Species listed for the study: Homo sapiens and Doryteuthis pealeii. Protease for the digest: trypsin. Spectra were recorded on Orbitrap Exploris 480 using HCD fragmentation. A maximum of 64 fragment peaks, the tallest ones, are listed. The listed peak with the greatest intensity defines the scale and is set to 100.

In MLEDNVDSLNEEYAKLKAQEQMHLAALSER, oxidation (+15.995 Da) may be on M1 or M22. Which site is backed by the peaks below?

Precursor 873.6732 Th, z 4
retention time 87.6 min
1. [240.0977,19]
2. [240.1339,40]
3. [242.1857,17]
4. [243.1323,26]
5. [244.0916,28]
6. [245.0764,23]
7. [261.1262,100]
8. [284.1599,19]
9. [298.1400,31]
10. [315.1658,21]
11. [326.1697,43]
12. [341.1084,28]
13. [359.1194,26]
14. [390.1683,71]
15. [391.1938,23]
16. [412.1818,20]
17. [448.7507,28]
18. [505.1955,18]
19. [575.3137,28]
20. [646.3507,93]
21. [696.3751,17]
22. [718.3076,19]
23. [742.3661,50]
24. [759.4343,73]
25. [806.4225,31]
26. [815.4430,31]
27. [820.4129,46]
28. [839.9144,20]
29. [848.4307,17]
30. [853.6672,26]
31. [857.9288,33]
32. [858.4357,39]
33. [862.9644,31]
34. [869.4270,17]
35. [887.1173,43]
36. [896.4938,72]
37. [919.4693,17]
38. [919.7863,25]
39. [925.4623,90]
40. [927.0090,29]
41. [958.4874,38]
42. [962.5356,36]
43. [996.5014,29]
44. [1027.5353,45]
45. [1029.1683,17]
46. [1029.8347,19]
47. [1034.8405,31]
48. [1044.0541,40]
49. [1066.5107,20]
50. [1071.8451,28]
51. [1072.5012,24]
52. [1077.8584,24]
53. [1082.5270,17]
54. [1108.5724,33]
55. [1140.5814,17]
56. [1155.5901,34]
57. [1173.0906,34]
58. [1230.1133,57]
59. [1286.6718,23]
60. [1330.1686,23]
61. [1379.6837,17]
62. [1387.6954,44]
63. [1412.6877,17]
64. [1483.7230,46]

The location is M1: M[Oxidation]LEDNVDSLNEEYAKLKAQEQMHLAALSER. The ion evidence from b2+ at 261.1262, b3+ at 390.1683 and y24+++ at 925.4623 matches a modified M1 and not a modification on M22.

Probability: 0.99
Peak labels: 242.1857 [internal KL]; 243.1323 [internal LE]; 244.0916 [internal NE]; 245.0764 [internal ED]; 261.1262 [b2+]; 315.1658 [y6-NH3++]; 326.1697 [b3-CH4SO+]; 341.1084 [internal EDN-H2O]; 359.1194 [internal EDN]; 390.1683 [b3+]; 391.1938 [y3+]; 448.7507 [y8++]; 505.1955 [b4+]; 575.3137 [y5+]; 646.3507 [y6+]; 696.3751 [y18+++]; 718.3076 [b6+]; 742.3661 [y13++]; 759.4343 [y7+]; 806.4225 [y14++]; 820.4129 [y21+++]; 862.9644 [y15++]; 869.4270 [parent-NH3++++]; 887.1173 [y23+++]; 896.4938 [y8+]; 925.4623 [y24+++]; 927.0090 [y16++]; 958.4874 [y25+++]; 962.5356 [y17++]; 996.5014 [y26+++]; 1027.5353 [y9+]; 1034.8405 [y27+++]; 1044.0541 [y18++]; 1077.8584 [y28+++]; 1108.5724 [y19++]; 1155.5901 [y10+]; 1173.0906 [y20++]; 1230.1133 [y21++]; 1286.6718 [y22++]; 1330.1686 [y23++]; 1387.6954 [y24++]; 1412.6877 [y12+]; 1483.7230 [y13+]